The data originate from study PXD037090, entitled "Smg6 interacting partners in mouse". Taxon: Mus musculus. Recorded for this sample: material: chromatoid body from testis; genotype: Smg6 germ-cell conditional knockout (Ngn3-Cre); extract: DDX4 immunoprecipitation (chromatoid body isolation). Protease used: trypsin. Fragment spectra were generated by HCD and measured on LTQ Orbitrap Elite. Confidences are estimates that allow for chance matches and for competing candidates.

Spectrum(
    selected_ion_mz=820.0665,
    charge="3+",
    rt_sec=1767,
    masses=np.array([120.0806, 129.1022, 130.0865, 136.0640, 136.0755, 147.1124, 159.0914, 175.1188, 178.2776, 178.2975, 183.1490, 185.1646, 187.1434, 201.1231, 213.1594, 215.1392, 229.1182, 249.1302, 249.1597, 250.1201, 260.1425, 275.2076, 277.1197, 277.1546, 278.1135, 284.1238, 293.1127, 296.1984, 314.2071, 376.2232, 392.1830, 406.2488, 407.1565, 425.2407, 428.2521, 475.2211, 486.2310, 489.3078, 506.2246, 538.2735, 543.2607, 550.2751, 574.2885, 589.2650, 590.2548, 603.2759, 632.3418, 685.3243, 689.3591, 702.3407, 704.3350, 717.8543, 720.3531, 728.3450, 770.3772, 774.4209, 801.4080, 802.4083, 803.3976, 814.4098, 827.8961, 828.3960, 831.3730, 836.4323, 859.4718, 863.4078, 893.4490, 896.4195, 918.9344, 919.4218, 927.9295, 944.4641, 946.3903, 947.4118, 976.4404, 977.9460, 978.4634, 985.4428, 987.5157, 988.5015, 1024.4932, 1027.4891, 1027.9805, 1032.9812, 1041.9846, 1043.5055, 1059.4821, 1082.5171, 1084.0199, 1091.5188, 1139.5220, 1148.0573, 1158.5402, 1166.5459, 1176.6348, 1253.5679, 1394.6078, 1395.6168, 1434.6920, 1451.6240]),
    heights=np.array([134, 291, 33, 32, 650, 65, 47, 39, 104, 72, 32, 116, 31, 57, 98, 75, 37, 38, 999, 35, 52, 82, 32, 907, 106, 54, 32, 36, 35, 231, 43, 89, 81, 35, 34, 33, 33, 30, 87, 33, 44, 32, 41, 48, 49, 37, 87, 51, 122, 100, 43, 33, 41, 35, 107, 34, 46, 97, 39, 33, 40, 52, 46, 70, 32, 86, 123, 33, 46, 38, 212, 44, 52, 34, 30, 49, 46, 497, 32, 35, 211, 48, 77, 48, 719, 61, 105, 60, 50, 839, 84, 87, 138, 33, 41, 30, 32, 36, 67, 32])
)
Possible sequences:
1. YLVLDEADRMLDMGFGPEMKK: high, 99%
Modified residues: none
Monoisotopic mass: 2457.1742 Da
Explained intensity: 72%
Backbone bonds with an ion: 18 of 20
From protein: ATP-dependent RNA helicase DDX4 (Ddx4, Q61496)
Protein positions: 415-435
Order not fixed by the main ion series: M10-L11, P17-E18
Peak annotations: 249.1597 [a2]; 277.1546 [b2]; 1091.5188 [y19²⁺]; 1041.9846 [y18²⁺]; 136.0755 [Y immonium]; 985.4428 [y17²⁺]; 129.1022 [y1-H2O]; 376.2232 [b3]; 927.9295 [y16²⁺]; 1024.4932 [y9]; 120.0806 [F immonium]; 893.4490 [y8]; 689.3591 [y6]; 185.1646 [internal LV-CO]; 770.3772 [y13²⁺]; 213.1594 [internal LV]; 406.2488 [y3]; 1148.0573 [y20²⁺]; 632.3418 [y5]; 863.4078 [y15²⁺]; 1139.5220 [y10]; 275.2076 [y2]; 836.4323 [y7]; 1434.6920 [b12]; 147.1124 [y1]; 1082.5171 [y19-H2O²⁺]; 201.1231 [internal LD-CO]; 284.1238 [internal GPE]; 828.3960 [y14²⁺+i]; 260.1425 [internal MK]; 1032.9812 [y18-H2O²⁺]; 827.8961 [y14²⁺]; 919.4218 [y16-NH3²⁺]; 229.1182 [internal LD]; 717.8543 [b12²⁺]; 538.2735 [b9²⁺]; 130.0865 [y1-NH3]; 976.4404 [y17-H2O²⁺]; 489.3078 [b4]